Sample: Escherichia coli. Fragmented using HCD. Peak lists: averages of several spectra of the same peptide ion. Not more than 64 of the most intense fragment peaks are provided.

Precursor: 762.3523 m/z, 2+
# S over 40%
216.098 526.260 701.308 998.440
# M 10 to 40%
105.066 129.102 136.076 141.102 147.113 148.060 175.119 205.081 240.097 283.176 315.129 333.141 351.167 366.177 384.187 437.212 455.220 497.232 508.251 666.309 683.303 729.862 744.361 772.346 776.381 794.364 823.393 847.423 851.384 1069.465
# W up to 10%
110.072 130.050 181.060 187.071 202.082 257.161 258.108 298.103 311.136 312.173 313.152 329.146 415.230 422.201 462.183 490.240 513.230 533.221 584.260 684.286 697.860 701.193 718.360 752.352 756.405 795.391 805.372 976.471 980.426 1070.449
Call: SQPAAAPEAPAAEQGE (prob. 99%)
Elemental formula: C63H98N18O26 | Calculated mass: 1522.6900 Da | Matched intensity: 67% | Protein: Polyribonucleotide nucleotidyltransferase (pnp, P05055) | Residues: 696-711 | Species: Escherichia coli | Order not shown by the fragments: S1-Q2, P7-E8, P10-A11
Ions assigned:
  130.05 y1-H2O+
  148.06 y1+
  187.07 y2-H2O+
  205.08 y2+
  216.10 b2+
  240.10 int EQ-H2O
  258.11 int EQ
  311.14 int AEQ-H2O
  313.15 b3+
  315.13 y3-H2O+
  329.15 int AEQ
  333.14 y3+
  366.18 b4-H2O+
  384.19 b4+
  437.21 b5-H2O+
  455.22 b5+
  462.18 y4+
  497.23 int PAAEQ
  508.25 b6-H2O+
  526.26 b6+
  533.22 y5+
  683.30 y7-H2O+
  684.29 y7-NH3+
  701.31 y7+
  752.35 b8+
  772.35 y8+
  795.39 a9+
  823.39 b9+
  980.43 y10-H2O+
  998.44 y10+
  1069.47 y11+